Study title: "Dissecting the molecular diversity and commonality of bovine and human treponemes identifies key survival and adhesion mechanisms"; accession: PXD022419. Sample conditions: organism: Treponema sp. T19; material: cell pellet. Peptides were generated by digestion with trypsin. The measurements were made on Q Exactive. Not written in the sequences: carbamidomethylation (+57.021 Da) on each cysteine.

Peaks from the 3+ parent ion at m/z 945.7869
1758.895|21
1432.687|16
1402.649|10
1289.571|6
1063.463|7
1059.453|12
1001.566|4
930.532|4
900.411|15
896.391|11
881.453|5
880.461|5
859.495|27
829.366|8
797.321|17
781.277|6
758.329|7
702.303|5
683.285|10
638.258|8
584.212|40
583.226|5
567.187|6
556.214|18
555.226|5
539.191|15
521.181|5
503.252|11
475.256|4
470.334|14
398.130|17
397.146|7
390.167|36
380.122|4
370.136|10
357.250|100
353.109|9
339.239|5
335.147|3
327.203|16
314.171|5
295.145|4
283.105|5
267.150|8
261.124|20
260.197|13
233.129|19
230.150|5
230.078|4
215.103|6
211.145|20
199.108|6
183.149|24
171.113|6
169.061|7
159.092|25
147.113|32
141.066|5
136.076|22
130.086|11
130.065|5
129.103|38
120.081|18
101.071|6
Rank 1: QGDNWVDVYPTKGSGDDAAPYEIPLK
How sure: 0.90
Theoretical neutral mass: 2834.3399 Da | Precursor error: -0.4 ppm | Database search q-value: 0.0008 | Neutral mass: 2834.339 Da | Order not fixed by the main ion series: Q1-Y9, P10-K12, G13-D17, P20-E22
Peak assignments: 147.113 y1 +K; 260.197 y2 +L; 357.250 y3 +P; 470.334 y4 +I; 859.495 y7 +PYE; 930.532 y8 +A; 1001.566 y9 +A; 1432.687 y14; 1758.895 y17 +PTK; 129.103 y1-H2O; 130.086 y1-NH3; 339.239 y3-H2O; 169.061 b2-NH3; 283.105 b3-H2O; 397.146 b4-H2O; 398.130 b4-NH3; 583.226 b5-H2O; 584.212 b5-NH3; 683.285 b6-NH3; 797.321 b7-H2O; 896.391 b8-H2O; 1059.453 b9-H2O; 101.071 a1; 171.113 internal PT-CO; 183.149 internal IP-CO; 199.108 internal PT; 211.145 internal IP; 215.103 internal VD; 230.078 internal DN; 230.150 internal TK; 233.129 internal YP-CO; 261.124 internal YP; 314.171 internal VDV; 327.203 internal PTK; 390.167 internal PYE; 503.252 internal PYEI; 136.076 imm Y; 159.092 imm W